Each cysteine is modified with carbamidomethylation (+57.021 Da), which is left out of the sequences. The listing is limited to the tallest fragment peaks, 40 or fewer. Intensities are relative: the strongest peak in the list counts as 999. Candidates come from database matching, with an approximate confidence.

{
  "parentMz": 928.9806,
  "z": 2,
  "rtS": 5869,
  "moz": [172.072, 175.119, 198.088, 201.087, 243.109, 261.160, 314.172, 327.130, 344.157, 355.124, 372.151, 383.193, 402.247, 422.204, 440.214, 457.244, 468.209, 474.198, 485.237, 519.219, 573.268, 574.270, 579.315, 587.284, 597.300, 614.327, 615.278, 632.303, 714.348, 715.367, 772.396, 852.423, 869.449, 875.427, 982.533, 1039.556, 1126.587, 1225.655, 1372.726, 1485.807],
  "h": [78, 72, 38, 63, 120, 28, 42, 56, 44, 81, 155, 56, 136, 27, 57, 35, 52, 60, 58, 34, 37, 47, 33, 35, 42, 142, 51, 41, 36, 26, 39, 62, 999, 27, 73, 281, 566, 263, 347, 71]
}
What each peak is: 175.119 [y1], 402.247 [y3], 614.327 [y5], 772.396 [y7], 869.449 [y8], 982.533 [y9], 1039.556 [y10], 1126.587 [y11], 1225.655 [y12], 1372.726 [y13], 1485.807 [y14], 172.072 [b2], 243.109 [b3], 372.151 [b4], 485.237 [b5], 632.303 [b6], 875.427 [b9], 597.300 [y5-NH3], 852.423 [y8-NH3], 355.124 [b4-NH3], 468.209 [b5-NH3], 615.278 [b6-NH3], 714.348 [b7-NH3], 344.157 [a4], 457.244 [a5], 201.087 [int. AE], 261.160 [int. IF], 314.172 [int. AEI], 327.130 [int. PDN], 440.214 [int. PDNL]
Proposed peptides: {"GNAEIFVSGLPGTPDNLR": "high, 99%"}
PTMs: none
Formula: C81H129N23O27
Precursor mass error: +2.1 ppm
Explained intensity: 91%
Backbone bonds with an ion: 13 of 17
From protein: Strictosidine synthase conserved region domain-containing protein (A0A8R2APC6)
Protein positions: 262-279
Species: Bombyx mori
Stretches of unproven order: G1-N2, G12-T13, P14-D15, N16-L17

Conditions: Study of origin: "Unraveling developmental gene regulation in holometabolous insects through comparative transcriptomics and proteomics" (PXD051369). Material from Bombyx mori was analysed. Sample details: material: whole animal; time: egg, freshly laid (white); stage: egg. The digestion used trypsin. The instrument in this experiment was Orbitrap Exploris 480; ions were fragmented by HCD.